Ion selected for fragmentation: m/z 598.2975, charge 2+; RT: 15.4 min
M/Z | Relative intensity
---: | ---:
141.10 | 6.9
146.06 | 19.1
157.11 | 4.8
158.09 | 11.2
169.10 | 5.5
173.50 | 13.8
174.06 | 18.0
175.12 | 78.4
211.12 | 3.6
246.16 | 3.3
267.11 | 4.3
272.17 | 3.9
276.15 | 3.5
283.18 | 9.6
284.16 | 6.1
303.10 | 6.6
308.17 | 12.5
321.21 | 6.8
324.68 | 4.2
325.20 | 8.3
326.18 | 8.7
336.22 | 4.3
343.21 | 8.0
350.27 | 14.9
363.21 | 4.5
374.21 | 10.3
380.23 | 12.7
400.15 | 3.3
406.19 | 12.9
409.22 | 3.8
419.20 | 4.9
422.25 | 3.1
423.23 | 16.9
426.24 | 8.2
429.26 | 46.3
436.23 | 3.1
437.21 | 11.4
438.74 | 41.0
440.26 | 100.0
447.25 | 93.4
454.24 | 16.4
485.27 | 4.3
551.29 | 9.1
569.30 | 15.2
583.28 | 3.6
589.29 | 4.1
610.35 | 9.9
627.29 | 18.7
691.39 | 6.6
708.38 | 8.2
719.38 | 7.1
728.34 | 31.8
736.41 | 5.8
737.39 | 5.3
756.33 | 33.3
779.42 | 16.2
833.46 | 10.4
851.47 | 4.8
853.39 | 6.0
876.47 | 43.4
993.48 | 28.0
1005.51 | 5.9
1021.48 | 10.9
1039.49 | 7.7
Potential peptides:
* (ac)-MEPAREPPAR [very high]
Error: -0.9 ppm; Matched intensity: 72%; Backbone bonds with an ion: 9 of 9; Protein: C-type lectin domain family 2 member L (Clec2l, Q0ZCA7); Residues: 1-10; Measured neutral mass: 1194.580 Da
Fragment assignments: 141.10: internal-PA-CO; 146.06: a1+; 157.11: y1-H2O+; 158.09: y1-NH3+; 169.10: internal-PA; 174.06: b1+; 175.12: y1+; 246.16: y2+; 276.15: y5-H2O++; 303.10: b2+; 325.20: y3-H2O+; 326.18: y3-NH3+; 343.21: y3+; 363.21: y6++; 400.15: b3+; 422.25: y4-H2O+; 423.23: y4-NH3+; 438.74: y8-NH3++; 440.26: y4+; 447.25: y8++; 454.24: internal-EPAR; 551.29: y5-H2O+; 569.30: y5+; 589.29: precursor-H2O++; 627.29: b5+; 708.38: y6-NH3+; 728.34: a6+; 756.33: b6+; 779.42: y7-NH3+; 853.39: b7+; 876.47: y8-NH3+; 993.48: a9+; 1005.51: y9-NH3+; 1021.48: b9+

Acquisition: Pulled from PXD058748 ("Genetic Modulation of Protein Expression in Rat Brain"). The sample was taken from Rattus norvegicus. Sample details: material: whole brain. Digestion was done with trypsin. The spectra come from Orbitrap Fusion, and fragmentation was by HCD.